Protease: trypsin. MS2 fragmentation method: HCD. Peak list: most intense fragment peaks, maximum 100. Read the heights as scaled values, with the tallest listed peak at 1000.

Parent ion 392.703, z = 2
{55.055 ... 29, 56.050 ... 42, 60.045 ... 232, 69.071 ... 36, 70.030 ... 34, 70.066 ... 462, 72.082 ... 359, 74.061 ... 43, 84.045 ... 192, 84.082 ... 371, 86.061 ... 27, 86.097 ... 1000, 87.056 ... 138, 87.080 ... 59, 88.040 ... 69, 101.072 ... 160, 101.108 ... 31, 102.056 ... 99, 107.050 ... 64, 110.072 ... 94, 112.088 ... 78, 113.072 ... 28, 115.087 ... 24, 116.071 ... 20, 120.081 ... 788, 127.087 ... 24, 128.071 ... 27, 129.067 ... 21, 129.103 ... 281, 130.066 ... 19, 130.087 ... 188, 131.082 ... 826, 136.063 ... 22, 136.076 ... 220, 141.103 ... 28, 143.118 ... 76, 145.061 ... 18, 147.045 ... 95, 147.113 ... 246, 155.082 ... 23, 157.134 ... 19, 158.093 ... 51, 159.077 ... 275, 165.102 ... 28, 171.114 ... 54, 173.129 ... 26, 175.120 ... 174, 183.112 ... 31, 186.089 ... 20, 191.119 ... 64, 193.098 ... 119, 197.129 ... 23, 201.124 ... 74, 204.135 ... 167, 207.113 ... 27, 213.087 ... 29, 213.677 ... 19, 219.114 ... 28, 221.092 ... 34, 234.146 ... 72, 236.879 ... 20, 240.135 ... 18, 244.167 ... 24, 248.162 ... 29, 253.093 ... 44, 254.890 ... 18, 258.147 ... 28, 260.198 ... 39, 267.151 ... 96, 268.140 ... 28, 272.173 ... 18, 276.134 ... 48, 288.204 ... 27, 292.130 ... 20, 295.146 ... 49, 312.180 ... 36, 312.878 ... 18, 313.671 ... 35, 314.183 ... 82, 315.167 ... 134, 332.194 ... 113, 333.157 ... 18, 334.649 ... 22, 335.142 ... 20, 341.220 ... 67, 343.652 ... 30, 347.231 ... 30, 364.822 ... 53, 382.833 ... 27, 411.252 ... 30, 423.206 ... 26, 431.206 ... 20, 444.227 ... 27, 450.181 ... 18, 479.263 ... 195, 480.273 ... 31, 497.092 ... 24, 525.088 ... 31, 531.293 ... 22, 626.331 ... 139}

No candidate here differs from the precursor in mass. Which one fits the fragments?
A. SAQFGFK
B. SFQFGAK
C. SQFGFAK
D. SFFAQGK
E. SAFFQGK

E
Matching b and y ions: 4 for A, 1 for B, 1 for C, 3 for D and 8 for E.

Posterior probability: 0.98
Peak annotations: 147.113 is y1, 204.135 is y2, 332.194 is y3, 479.263 is y4, 240.135 is y4++, 626.331 is y5, 313.671 is y5++, 159.077 is b2, 129.103 is y1-H2O, 130.087 is y1-NH3, 314.183 is y3-H2O, 315.167 is y3-NH3, 60.045 is a1, 131.082 is a2, 333.157 is internal FQG, 423.206 is internal FFQ, 84.045 is immonium Q-NH3, 84.082 is immonium K-NH3, 101.072 is immonium Q, 101.108 is immonium K, 120.081 is immonium F